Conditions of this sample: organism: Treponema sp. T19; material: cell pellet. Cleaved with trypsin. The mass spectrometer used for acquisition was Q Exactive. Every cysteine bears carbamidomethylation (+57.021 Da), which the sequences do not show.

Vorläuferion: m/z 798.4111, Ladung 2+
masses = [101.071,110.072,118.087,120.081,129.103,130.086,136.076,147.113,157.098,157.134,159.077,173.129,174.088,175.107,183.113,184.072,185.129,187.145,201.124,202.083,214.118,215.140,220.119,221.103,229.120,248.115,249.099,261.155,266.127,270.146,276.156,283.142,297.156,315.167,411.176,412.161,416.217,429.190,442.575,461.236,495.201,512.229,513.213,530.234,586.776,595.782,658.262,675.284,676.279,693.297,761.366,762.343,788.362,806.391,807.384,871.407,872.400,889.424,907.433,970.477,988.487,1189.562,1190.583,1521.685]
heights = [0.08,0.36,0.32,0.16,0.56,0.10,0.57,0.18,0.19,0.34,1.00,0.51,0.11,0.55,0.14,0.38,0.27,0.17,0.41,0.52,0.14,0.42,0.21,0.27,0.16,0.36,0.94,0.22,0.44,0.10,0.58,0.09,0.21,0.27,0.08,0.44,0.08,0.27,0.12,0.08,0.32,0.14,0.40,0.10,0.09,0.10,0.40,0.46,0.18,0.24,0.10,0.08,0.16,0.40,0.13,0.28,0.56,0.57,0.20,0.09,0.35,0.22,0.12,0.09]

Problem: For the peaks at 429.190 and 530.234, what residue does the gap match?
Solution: The two peaks differ by 101.044; this matches threonine (T), residue mass 101.048.

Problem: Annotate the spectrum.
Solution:
101.071	a1
110.072	imm. H
118.087	y1
136.076	imm. Y
157.098	y2-H2O
159.077	internal TG
173.129	internal TV-CO
174.088	internal NS-CO
175.107	y2
183.113	internal TV-H2O
184.072	internal NS-H2O
187.145	internal LT-CO
201.124	internal TV
202.083	internal NS
214.118	internal VN
215.140	internal LT
248.115	b2-H2O
249.099	b2-NH3
266.127	b2
276.156	y3
297.156	internal TVN-H2O
315.167	internal TVN
411.176	b3-H2O
412.161	b3-NH3
416.217	internal NSIT
429.190	b3
512.229	b4-H2O
513.213	b4-NH3
530.234	b4
595.782	b10-NH3^2
675.284	b5-H2O
676.279	b5-NH3
693.297	b5
788.362	b6-H2O
806.391	b6
889.424	b7-H2O
907.433	b7
988.487	b8-H2O
1189.562	b10-H2O

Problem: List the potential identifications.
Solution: QHYTYLTVNSITGV 0.99

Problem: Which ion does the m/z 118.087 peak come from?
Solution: You are looking at y1 at m/z 118.087, which corresponds to the last residue (V), charge 1+.

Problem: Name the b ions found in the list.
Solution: b2, b3, b4, b5, b6 and b7.

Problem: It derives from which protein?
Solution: Large ribosomal subunit protein bL21 (rplU, A0AA87NUY0, Treponema medium), residues 91 to 104.

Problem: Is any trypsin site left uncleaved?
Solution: Zero.